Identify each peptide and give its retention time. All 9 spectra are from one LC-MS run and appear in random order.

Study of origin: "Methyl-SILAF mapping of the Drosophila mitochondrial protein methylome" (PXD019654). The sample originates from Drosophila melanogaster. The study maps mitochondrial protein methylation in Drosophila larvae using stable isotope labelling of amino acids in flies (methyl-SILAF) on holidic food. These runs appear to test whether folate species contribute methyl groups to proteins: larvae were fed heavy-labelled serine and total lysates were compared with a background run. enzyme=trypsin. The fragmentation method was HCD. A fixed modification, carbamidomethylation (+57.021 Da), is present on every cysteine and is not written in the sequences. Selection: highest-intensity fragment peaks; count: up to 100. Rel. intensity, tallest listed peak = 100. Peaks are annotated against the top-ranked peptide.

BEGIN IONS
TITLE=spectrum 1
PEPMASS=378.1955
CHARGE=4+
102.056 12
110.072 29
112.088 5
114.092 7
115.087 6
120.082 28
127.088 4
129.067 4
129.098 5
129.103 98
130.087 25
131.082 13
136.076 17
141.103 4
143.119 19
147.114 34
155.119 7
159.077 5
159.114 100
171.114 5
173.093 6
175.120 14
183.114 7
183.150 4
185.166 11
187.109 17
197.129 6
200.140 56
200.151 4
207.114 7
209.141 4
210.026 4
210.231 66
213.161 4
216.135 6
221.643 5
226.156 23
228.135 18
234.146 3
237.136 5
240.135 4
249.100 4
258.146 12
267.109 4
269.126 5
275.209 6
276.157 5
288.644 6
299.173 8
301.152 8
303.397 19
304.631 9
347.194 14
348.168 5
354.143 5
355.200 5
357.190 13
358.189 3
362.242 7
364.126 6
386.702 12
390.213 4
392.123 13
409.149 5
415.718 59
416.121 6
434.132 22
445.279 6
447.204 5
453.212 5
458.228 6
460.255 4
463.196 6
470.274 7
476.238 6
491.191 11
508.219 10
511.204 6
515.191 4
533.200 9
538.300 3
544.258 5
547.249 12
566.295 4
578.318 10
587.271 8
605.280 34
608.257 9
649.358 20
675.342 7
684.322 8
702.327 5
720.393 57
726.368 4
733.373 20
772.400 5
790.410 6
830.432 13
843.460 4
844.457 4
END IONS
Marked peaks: 147.114: y1, 276.157: y2, 347.194: y3, 476.238: y4, 605.280: y5, 733.373: y6, 830.432: y7, 415.718: y7++, 129.103: y1-H2O, 130.087: y1-NH3, 258.146: y2-H2O, 458.228: y4-H2O, 587.271: y5-H2O, 358.189: y6-H2O++, 354.143: SEH internal, 355.200: PKE internal, 453.212: SEHV internal, 684.322: PKEEAE internal, 102.056: immonium E, 110.072: immonium H
Proposed sequence: NSEHVIPKEEAEK
Certainty: 99%
Eluted at 46.3 min

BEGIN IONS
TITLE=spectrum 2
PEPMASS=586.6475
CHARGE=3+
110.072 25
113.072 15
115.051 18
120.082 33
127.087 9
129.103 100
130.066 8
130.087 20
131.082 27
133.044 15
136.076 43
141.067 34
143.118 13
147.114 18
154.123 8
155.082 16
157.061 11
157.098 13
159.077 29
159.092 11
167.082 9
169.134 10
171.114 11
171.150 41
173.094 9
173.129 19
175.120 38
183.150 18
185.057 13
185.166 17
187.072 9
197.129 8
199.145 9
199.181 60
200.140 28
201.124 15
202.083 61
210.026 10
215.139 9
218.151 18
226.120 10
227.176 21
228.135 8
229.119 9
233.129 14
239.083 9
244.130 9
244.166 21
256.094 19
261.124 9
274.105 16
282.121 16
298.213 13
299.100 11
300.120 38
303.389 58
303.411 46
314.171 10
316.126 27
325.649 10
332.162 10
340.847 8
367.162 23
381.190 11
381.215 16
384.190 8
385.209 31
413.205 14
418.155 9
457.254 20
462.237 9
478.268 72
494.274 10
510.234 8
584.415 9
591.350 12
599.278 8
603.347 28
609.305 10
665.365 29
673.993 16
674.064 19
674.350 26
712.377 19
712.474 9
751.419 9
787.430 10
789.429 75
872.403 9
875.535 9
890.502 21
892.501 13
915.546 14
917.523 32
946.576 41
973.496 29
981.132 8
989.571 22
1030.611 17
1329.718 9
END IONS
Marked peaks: 175.120: y1, 603.347: y5, 789.429: y6, 917.523: y7, 1030.611: y8, 1329.718: y11, 665.365: y11++, 202.083: b2, 316.126: b3, 185.057: b2-NH3, 299.100: b3-NH3, 159.092: immonium W
Proposed sequence: SNNLPSDIKWSIIDR
Certainty: 99%
Eluted at 113.3 min

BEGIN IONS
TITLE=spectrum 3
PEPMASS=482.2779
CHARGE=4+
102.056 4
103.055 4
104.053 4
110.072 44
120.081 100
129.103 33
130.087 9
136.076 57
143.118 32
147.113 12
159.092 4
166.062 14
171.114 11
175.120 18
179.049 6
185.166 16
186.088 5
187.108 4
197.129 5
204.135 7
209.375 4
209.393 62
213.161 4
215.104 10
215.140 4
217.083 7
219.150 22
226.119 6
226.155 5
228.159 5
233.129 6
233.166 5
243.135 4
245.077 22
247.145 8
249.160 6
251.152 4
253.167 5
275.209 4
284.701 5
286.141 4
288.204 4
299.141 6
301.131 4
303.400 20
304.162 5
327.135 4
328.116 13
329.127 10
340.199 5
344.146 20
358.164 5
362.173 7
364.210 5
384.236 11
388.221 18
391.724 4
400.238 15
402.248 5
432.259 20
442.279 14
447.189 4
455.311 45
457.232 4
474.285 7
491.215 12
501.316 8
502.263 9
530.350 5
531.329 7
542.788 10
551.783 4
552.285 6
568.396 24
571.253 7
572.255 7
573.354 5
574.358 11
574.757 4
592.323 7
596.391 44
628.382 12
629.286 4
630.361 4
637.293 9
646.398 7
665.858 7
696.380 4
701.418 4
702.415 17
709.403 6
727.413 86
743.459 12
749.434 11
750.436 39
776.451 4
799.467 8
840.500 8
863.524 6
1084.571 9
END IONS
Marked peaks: 147.113: y1, 204.135: y2, 388.221: y4, 502.263: y5, 630.361: y6, 727.413: y7, 364.210: y7++, 840.500: y8, 1084.571: y10, 542.788: y10++, 592.323: y11++, 665.858: y12++, 384.236: b4, 596.391: b6, 743.459: b7, 129.103: y1-H2O, 130.087: y1-NH3, 187.108: y2-NH3, 709.403: y7-H2O, 253.167: b2-NH3, 568.396: a6, 340.199: PKN internal, 344.146: VDE internal, 358.164: DEI internal, 362.173: FVD internal, 457.232: VDEI internal, 491.215: FVDE internal, 102.056: immonium E, 120.081: immonium F
Proposed sequence: LRGGVIFVDEIPKNPSGK
Certainty: 99%
Eluted at 97.6 min

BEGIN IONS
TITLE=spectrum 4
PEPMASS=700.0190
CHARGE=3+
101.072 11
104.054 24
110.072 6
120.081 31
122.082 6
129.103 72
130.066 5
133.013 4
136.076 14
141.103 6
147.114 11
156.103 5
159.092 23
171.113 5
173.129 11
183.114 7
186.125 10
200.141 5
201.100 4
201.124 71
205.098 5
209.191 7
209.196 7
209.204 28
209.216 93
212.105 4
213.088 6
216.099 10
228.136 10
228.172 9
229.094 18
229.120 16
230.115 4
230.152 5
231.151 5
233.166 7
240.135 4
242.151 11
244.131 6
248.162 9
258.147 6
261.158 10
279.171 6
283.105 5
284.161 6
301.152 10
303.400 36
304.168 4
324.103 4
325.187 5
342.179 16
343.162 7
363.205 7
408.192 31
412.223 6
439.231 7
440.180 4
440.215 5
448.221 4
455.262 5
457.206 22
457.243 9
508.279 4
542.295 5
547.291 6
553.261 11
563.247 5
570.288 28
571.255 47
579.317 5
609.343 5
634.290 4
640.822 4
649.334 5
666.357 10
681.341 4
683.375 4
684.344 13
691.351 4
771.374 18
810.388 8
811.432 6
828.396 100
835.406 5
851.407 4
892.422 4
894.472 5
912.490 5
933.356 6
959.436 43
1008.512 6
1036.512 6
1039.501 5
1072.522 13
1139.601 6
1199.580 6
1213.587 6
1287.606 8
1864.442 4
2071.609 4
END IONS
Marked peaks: 147.114: y1, 248.162: y2, 408.192: y3, 571.255: y4, 684.344: y5, 771.374: y6, 828.396: y7, 959.436: y8, 1072.522: y9, 1287.606: y11, 229.120: b2, 343.162: b3, 457.206: b4, 570.288: b5, 683.375: b6, 811.432: b7, 912.490: b8, 1139.601: b10, 129.103: y1-H2O, 230.152: y2-H2O, 810.388: y7-H2O, 440.180: b4-NH3, 553.261: b5-NH3, 666.357: b6-NH3, 894.472: b8-H2O, 1008.512: b9-H2O, 201.124: a2, 542.295: a5, 200.141: IN-CO internal, 201.100: NN-CO internal, 212.105: QT-H2O internal, 216.099: TN internal, 228.136: IN internal, 229.094: NN internal, 230.115: QT internal, 240.135: GSI-H2O internal, 242.151: LQ internal, 258.147: GSI internal, 324.103: YC internal, 342.179: INN internal, 455.262: INNI internal, 457.243: LQTN internal, 101.072: immonium Q, 104.054: immonium M, 136.076: immonium Y
Proposed sequence: DINNILQTNLMGSIYCTK
Certainty: 99%
Eluted at 136.0 min

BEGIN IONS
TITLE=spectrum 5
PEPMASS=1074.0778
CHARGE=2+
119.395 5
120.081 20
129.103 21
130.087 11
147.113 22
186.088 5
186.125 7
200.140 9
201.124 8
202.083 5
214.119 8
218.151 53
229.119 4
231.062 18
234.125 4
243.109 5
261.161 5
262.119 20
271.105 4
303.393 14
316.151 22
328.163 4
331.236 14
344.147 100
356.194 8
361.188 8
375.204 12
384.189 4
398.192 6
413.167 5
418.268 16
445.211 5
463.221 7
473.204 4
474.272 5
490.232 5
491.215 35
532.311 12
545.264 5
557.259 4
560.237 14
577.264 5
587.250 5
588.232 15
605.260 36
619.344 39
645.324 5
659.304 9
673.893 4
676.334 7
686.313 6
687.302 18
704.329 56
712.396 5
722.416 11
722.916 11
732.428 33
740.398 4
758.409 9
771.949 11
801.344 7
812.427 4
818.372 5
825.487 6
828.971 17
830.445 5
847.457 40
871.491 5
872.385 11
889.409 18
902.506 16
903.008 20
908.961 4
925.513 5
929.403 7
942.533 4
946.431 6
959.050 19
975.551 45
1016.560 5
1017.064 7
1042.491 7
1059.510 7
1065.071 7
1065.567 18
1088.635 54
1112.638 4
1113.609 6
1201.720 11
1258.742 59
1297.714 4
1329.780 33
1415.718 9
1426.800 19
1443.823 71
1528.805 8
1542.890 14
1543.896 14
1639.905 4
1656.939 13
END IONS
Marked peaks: 147.113: y1, 218.151: y2, 331.236: y3, 418.268: y4, 532.311: y5, 619.344: y6, 732.428: y7, 847.457: y8, 975.551: y9, 1088.635: y10, 1201.720: y11, 1258.742: y12, 1329.780: y13, 1443.823: y14, 722.416: y14++, 1542.890: y15, 771.949: y15++, 1656.939: y16, 828.971: y16++, 902.506: y17++, 959.050: y18++, 1016.560: y19++, 231.062: b2, 344.147: b3, 491.215: b4, 605.260: b5, 704.329: b6, 818.372: b7, 889.409: b8, 946.431: b9, 1059.510: b10, 1415.718: b13, 1528.805: b14, 908.961: b17++, 129.103: y1-H2O, 130.087: y1-NH3, 200.140: y2-H2O, 201.124: y2-NH3, 1426.800: y14-NH3, 1639.905: y16-NH3, 473.204: b4-H2O, 587.250: b5-H2O, 588.232: b5-NH3, 686.313: b6-H2O, 687.302: b6-NH3, 801.344: b7-NH3, 872.385: b8-NH3, 929.403: b9-NH3, 1042.491: b10-NH3, 316.151: a3, 463.221: a4, 577.264: a5, 676.334: a6, 1065.071: p-H2O++, 1065.567: p-NH3++, 186.088: NA internal, 186.125: NV-CO internal, 202.083: SN internal, 214.119: NV internal, 229.119: DL internal, 234.125: FN-CO internal, 243.109: NAG internal, 261.161: LF internal, 262.119: FN internal, 328.163: NVN internal, 356.194: NAGI internal, 361.188: FNV internal, 375.204: LFN internal, 474.272: LFNV internal, 490.232: DLFN internal, 120.081: immonium F, 722.916: y14++ 13C, 903.008: y17++ 13C, 1017.064: y19++ 13C, 1543.896: y15 13C
Proposed sequence: DDLFNVNAGIIKDISNSIAK
Certainty: 99%
Eluted at 139.8 min

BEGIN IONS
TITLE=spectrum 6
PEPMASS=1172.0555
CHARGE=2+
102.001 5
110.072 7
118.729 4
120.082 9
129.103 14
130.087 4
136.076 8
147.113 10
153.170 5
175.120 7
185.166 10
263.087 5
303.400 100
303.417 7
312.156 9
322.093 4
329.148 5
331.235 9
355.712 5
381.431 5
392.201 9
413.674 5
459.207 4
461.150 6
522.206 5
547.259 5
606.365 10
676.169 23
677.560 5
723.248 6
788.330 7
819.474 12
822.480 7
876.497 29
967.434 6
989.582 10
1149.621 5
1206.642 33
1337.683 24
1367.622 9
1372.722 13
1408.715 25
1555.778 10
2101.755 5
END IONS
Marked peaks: 147.113: y1, 331.235: y3, 606.365: y5, 819.474: y8, 876.497: y9, 989.582: y10, 1149.621: y11, 1206.642: y12, 1337.683: y13, 1408.715: y14, 1555.778: y15, 788.330: b8, 129.103: y1-H2O, 130.087: y1-NH3, 185.166: a2, 120.082: immonium F
Proposed sequence: IVDDCGGAFAMGCIGGGVFQAIK
Certainty: 99%
Eluted at 135.7 min

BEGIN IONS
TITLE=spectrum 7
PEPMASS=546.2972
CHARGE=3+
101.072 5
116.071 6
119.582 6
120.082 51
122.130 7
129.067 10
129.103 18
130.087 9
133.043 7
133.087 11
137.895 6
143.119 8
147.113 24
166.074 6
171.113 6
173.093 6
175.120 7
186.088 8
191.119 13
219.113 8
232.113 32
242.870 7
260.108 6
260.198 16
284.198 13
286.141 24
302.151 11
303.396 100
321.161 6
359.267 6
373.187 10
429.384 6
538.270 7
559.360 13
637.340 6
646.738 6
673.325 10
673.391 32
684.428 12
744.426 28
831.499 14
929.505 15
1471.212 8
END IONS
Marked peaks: 147.113: y1, 260.198: y2, 359.267: y3, 673.391: y6, 744.426: y7, 929.505: y9, 219.113: b2, 538.270: b5, 637.340: b6, 129.103: y1-H2O, 130.087: y1-NH3, 191.119: a2, 101.072: immonium Q, 120.082: immonium F
Proposed sequence: FAFTAVAGQAAENVLK
Certainty: 99%
Eluted at 128.9 min

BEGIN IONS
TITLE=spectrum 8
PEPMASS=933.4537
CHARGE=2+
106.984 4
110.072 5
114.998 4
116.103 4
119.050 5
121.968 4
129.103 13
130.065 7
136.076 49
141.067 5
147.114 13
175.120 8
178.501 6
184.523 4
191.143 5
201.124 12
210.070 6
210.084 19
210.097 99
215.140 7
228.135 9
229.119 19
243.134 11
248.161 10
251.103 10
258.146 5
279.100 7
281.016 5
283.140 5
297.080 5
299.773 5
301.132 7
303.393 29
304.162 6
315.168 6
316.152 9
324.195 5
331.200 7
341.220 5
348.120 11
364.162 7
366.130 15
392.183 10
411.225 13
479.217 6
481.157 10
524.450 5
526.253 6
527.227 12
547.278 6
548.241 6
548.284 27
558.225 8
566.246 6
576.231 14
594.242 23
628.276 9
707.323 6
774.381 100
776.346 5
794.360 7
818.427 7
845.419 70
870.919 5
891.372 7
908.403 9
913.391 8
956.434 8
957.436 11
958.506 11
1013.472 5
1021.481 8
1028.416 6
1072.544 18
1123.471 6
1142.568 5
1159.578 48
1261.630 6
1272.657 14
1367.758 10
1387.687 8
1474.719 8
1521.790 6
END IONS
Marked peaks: 147.114: y1, 248.161: y2, 411.225: y3, 548.284: y4, 774.381: y6, 845.419: y7, 958.506: y8, 1072.544: y9, 1159.578: y10, 1272.657: y11, 1387.687: y12, 1474.719: y13, 229.119: b2, 392.183: b3, 479.217: b4, 594.242: b5, 707.323: b6, 794.360: b7, 908.403: b8, 1021.481: b9, 129.103: y1-H2O, 576.231: b5-H2O, 776.346: b7-H2O, 891.372: b8-NH3, 201.124: a2, 566.246: a5, 228.135: NI internal, 251.103: YS internal, 279.100: DY internal, 301.132: HY internal, 315.168: LSN internal, 316.152: SDL internal, 348.120: DYS-H2O internal, 364.162: PEH internal, 366.130: DYS internal, 481.157: DYSD internal, 527.227: PEHY internal, 628.276: PEHYT internal, 110.072: immonium H, 136.076: immonium Y
Proposed sequence: IDYSDLSNIAPEHYTK
Certainty: 99%
Eluted at 100.5 min

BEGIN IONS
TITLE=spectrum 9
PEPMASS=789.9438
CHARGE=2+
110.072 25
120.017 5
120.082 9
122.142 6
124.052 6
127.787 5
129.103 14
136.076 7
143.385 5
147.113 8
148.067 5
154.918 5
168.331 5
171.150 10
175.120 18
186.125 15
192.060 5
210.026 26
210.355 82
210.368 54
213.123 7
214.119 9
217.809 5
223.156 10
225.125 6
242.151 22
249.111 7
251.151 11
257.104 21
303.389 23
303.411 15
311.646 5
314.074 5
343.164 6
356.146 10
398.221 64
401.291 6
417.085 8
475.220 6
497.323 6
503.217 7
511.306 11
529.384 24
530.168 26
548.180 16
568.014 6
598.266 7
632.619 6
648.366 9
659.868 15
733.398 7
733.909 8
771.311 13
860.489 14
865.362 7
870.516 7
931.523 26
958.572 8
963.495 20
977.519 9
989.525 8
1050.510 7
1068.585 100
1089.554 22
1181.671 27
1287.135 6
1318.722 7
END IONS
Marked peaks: 175.120: y1, 401.291: y3, 529.384: y4, 860.489: y7, 931.523: y8, 1068.585: y9, 1181.671: y10, 1318.722: y11, 659.868: y11++, 733.398: y12++, 398.221: b3, 511.306: b4, 648.366: b5, 1050.510: b9, 110.072: immonium H, 120.082: immonium F
Proposed sequence: IFHIHAESDKLLR
Certainty: 99%
Eluted at 81.8 min